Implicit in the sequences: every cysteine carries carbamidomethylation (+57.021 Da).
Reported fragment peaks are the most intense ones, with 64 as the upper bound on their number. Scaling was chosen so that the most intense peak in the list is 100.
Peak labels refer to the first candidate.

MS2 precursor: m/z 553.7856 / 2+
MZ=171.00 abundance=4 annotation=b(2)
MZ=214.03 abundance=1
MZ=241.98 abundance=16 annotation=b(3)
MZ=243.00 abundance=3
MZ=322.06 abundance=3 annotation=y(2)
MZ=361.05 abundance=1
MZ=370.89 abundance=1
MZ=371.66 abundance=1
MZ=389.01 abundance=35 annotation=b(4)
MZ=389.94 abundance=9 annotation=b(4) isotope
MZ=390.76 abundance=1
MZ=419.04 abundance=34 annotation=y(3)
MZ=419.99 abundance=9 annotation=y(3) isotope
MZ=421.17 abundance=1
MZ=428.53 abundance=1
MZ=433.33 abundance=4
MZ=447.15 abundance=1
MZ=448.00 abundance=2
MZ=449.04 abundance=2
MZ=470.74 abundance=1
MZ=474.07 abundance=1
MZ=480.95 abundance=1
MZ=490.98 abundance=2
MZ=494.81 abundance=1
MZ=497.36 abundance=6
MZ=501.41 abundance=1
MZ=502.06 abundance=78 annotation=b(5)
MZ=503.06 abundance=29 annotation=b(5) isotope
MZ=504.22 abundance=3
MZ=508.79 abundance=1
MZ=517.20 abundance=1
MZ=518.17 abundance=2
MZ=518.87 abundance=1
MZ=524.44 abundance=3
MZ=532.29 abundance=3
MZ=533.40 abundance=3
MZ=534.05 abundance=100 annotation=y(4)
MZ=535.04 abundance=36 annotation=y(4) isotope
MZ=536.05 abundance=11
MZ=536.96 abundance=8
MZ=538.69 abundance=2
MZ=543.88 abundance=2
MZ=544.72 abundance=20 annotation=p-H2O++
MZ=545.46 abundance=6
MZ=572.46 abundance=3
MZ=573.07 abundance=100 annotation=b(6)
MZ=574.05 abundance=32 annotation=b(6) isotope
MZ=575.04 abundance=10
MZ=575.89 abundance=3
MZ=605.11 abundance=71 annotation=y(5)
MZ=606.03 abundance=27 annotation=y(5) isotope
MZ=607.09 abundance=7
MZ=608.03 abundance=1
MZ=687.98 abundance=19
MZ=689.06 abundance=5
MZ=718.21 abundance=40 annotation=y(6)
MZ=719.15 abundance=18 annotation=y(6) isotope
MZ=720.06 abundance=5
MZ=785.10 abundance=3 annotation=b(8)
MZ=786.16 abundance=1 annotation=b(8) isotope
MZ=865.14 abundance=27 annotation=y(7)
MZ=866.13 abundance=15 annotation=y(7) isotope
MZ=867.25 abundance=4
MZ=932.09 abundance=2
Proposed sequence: [Acetyl]-AGAFLADPFR (99%)
Calculated monoisotopic mass: 1105.5556 Da | Precursor mass error: +0.9 ppm | Explained intensity: 83% | Order not shown by the fragments: A1-G2, F9-R10

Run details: Proteins were cut into peptides with trypsin. The fragmentation method was CID. Fragment tolerance: 0.5 m/z.